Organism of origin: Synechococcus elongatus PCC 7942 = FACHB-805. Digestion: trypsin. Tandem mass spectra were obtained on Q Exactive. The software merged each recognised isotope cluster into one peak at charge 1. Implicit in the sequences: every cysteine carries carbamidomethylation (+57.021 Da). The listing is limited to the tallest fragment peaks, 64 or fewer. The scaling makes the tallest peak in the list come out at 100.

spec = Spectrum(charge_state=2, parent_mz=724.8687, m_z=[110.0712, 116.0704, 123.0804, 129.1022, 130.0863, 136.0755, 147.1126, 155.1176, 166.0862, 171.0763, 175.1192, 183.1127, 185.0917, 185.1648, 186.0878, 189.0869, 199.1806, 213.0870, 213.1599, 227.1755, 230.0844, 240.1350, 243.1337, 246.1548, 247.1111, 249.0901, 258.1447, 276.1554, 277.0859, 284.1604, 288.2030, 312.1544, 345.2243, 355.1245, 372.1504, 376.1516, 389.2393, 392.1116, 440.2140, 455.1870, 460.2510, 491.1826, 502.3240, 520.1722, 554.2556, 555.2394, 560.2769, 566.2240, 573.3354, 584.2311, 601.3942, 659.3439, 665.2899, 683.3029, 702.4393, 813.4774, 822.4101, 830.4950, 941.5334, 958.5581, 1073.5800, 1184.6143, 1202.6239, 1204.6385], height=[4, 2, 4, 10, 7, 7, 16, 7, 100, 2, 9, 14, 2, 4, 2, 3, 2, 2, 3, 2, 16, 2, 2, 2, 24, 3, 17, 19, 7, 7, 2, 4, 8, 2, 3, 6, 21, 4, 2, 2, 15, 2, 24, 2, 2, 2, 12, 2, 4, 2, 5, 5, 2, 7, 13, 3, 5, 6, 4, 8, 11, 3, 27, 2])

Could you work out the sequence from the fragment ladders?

With m/z 724.8687 and charge 2+, the precursor has a neutral mass of 1447.723 Da.

y ladder, starting at 19.018 for water plus a proton, read from the C-terminus:
y1 147.1126: +128.0948 = K
y2 276.1554: +129.0428 = E
y3 389.2393: +113.0839 = L/I
y4 502.3240: +113.0847 = L/I
y5 601.3942: +99.0702 = V
y6 702.4393: +101.0451 = T
y7 830.4950: +128.0557 = Q
y8 958.5581: +128.0631 = Q
y9 1073.5800: +115.0219 = D
y10 1202.6239: +129.0439 = E
The last y ion falls 246.11 short of MH+, which corresponds to maybe M(+15.99) + V; order not shown

b ladder from the N-terminus, baseline proton = 1.007:
b2 247.1111: +246.1038 = maybe M(+15.99) + V; order not shown
b3 376.1516: +129.0405 = E
b4 491.1826: +115.0310 = D

So far the sequence reads (246.1038 Da)EDQQTVLLEK, with masses in place of the unread parts. I and L are not distinguished.

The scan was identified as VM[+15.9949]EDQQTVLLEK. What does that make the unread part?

- VM[+15.9949]: calculated 246.104, observed 246.1038
Peptide mass: 1447.723 Da (calculated).

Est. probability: 0.99
Identified fragments:
1202.6239 → y10
247.1111 → b2
502.3240 → y4
389.2393 → y3
276.1554 → y2
258.1447 → y2-H2O
147.1126 → y1
183.1127 → b2-CH4SO
702.4393 → y6
1073.5800 → y9
129.1022 → y1-H2O
958.5581 → y8
277.0859 → internal M[+15.9949]E
683.3029 → b6-CH4SO
130.0863 → y1-NH3
830.4950 → y7
376.1516 → b3
601.3942 → y5
392.1116 → internal M[+15.9949]ED
941.5334 → y8-NH3
312.1544 → b3-CH4SO
185.1648 → internal VL-CO
249.0901 → internal M[+15.9949]E-CO
372.1504 → internal DQQ
1184.6143 → y10-H2O
813.4774 → y7-NH3
213.1599 → internal VL
243.1337 → internal LE
199.1806 → internal LL-CO
227.1755 → internal LL
491.1826 → b4
555.2394 → b5-CH4SO
520.1722 → internal M[+15.9949]EDQ